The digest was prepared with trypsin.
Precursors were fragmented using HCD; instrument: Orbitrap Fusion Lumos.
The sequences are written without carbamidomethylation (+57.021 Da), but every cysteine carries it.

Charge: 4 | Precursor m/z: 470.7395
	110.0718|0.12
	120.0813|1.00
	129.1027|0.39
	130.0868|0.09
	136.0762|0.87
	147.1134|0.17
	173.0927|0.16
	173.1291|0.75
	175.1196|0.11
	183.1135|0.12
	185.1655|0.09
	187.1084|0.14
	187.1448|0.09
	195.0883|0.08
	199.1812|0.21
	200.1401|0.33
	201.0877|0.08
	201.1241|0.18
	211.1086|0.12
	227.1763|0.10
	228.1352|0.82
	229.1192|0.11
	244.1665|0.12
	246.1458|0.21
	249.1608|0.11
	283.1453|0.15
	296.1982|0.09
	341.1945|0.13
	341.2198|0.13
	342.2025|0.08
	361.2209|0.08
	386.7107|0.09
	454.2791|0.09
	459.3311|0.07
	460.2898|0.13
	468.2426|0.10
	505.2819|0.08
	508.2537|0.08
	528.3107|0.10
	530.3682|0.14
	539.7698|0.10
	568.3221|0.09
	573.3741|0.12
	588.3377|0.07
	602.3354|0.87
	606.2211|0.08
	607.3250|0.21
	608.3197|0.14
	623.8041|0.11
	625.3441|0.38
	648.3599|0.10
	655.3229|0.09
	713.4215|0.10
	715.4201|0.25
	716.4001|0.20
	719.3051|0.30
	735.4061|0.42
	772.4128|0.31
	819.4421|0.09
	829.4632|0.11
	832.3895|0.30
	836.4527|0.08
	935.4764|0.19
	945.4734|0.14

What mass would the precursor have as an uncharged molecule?
1878.929 Da, i.e. (m/z − 1.00728) × 4.

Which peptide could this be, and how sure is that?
{"LCDKSDIIYFGNLGHK": 0.99}

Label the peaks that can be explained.
120.08 immonium F, 136.08 immonium Y, 129.10 y1-H2O, 625.34 y6, 772.41 y7, 832.39 b7, 719.31 b6, 935.48 y8, 147.11 y1, 945.47 b8, 608.32 y6-NH3, 341.19 y3, 110.07 immonium H, 468.24 y8++, 130.09 y1-NH3, 454.28 y4, 386.71 y7++, 568.32 y5, 342.20 internal DII